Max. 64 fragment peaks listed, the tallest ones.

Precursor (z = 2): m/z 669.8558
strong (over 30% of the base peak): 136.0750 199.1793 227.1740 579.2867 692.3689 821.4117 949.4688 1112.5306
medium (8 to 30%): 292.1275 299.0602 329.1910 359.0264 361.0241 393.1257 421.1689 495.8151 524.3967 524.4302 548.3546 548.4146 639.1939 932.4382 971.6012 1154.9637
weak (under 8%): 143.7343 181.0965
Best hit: LLYQEIYSGPR (prob. 99%)
Modifications: none; Formula: C62H95N15O18; Calculated monoisotopic mass: 1337.6980 Da; Precursor mass error: -0.7 ppm; Intensity explained: 74%; Cleavages seen: 6 of 10; Source protein: Uncharacterized protein (SS50377_16654, V6LGF9); Location: 165-175; Residues the ladder does not order: Y7-S8, G9-R11
Peak identities: 329.19: y3+; 579.29: y5+; 692.37: y6+; 821.41: y7+; 949.47: y8+; 1112.53: y9+; 227.17: b2+; 932.44: y8-NH3+; 199.18: a2+; 292.13: internal YQ; 421.17: internal YQE; 136.08: imm. Y

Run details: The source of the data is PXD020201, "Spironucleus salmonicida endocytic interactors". Source species: Spironucleus salmonicida. Native anti-HA co-immunoprecipitation from wild-type and HA-CHC transgenic S. salmonicida trophozoites without cross-linking; SDS-PAGE, Instant blue staining, in-gel trypsin digestion; label-free LC-MS/MS on Orbitrap Fusion Lumos; Scaffold spectral-count filtering. Conditions of this sample: extract: native anti-HA co-immunoprecipitation eluate. Proteins were subjected to digestion with trypsin. The mass spectrometer used for acquisition was Orbitrap Fusion Lumos.